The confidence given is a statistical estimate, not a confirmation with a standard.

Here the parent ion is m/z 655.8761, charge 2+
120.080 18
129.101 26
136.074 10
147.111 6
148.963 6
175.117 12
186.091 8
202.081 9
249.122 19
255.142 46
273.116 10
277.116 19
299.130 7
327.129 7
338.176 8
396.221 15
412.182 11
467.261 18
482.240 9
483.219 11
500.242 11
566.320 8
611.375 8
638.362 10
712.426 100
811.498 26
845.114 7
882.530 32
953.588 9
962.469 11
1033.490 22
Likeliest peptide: GVSNAAVPAGAVAVK
Reliability: 90%
Chemical formula: C57H99N17O18
Calculated mass: 1309.7354 Da
Error: +1.7 ppm
Bond coverage: 4 of 14
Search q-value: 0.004
Neutral mass: 1309.738 Da
Explained peaks:
129.101 a2
147.111 y1
202.081 internal-SN
273.116 internal-SNA
396.221 internal-PAGAV
412.182 b5-NH3
467.261 internal-PAGAVA
483.219 b6-NH3
500.242 b6
712.426 y8
811.498 y9
882.530 y10

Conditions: Enzyme: trypsin. Spectra from Orbitrap Exploris 480, fragmentation method HCD.